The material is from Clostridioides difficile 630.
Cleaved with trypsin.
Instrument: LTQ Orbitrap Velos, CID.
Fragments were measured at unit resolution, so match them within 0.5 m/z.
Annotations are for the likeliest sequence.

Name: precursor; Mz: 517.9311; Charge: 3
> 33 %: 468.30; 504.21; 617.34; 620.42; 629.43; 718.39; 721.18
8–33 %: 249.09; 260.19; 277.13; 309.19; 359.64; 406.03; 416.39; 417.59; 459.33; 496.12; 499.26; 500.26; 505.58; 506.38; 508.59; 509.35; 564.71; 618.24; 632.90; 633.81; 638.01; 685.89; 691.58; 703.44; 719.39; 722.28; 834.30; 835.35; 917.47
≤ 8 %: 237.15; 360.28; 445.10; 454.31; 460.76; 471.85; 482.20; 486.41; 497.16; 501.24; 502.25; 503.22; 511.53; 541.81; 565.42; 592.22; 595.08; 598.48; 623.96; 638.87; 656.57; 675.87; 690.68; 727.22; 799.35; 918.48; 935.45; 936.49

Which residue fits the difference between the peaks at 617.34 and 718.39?
It works out to 101.05, which fits threonine (T) (residue mass 101.05).

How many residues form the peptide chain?
It has 13 residues.

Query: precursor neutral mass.
Multiplying (m/z − 1.00728) by 3 gives a neutral mass of 1550.771 Da.

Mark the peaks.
[(249.09, "a2"), (260.19, "y2"), (277.13, "b2"), (309.19, "y5++"), (359.64, "y6++"), (406.03, "b3"), (416.39, "y7++"), (417.59, "b7++"), (445.10, "b4-H2O"), (459.33, "b8-H2O++"), (468.30, "b8++"), (504.21, "y4"), (564.71, "y10-H2O++"), (592.22, "b5"), (617.34, "y5"), (618.24, "y5 isotope"), (629.43, "y11-H2O++"), (685.89, "y12-H2O++"), (703.44, "b12++"), (718.39, "y6"), (719.39, "y6 isotope"), (721.18, "b6"), (722.28, "b6 isotope"), (834.30, "b7"), (835.35, "b7 isotope"), (935.45, "b8"), (936.49, "b8 isotope")]

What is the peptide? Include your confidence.
1. YLEGEELTIDELK, 99%

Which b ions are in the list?
b2, b3, b5, b6, b7, b8 and b12.

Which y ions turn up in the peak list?
y2, y4, y5, y6 and y7.